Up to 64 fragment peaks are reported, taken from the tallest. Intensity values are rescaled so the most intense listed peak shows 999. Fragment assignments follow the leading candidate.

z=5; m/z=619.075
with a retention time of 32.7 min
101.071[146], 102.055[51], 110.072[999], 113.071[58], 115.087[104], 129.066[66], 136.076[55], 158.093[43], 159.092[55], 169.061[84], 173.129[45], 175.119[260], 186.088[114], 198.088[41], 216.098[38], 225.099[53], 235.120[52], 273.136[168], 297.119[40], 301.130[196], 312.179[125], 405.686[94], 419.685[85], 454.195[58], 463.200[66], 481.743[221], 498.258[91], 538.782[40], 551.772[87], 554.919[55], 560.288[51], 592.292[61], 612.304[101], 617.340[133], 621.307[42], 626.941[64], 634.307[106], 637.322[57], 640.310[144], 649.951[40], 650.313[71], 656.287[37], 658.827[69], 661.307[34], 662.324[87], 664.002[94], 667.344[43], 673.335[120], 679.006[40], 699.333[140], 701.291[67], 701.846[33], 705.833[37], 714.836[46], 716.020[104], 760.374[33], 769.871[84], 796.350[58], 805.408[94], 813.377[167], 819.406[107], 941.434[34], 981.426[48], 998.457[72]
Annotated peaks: [(175.119, "y1"), (312.179, "y2"), (498.258, "y3"), (612.304, "y4"), (699.333, "y5"), (813.377, "y6"), (941.434, "y7"), (998.457, "y8"), (656.287, "y17+++"), (301.130, "b2"), (419.685, "b8++"), (463.200, "b9++"), (554.919, "b16+++"), (626.941, "b18+++"), (158.093, "y1-NH3"), (796.350, "y6-NH3"), (981.426, "y8-NH3"), (454.195, "b9-H2O++"), (273.136, "a2"), (186.088, "int GQ"), (198.088, "int SQ-H2O"), (216.098, "int SQ"), (225.099, "int HS"), (101.071, "immonium Q"), (110.072, "immonium H"), (136.076, "immonium Y"), (159.092, "immonium W")]
Interpretation: HYGQTGGHSLSSHQGQTDSQGQNSNWHR
Reliability: 0.99
Monoisotopic mass: 3090.3425 Da
Explained intensity: 55%
Protein: Repetin (Rptn, P97347)
Position in protein: 498-525
Protein's organism: Mus musculus
Neutral mass: 3090.339 Da
Peptide ends: one end was not made by the enzyme
Order taken from the database: H1-Y2, G3-H8, L10-S11, S12-Q16, T17-D18, S19-Q20

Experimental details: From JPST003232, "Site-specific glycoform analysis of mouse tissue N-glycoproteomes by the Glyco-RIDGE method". The sample under study is from Mus musculus. Conditions of this sample: material: stomach. enzyme=trypsin. Spectra were acquired on LTQ Orbitrap Velos.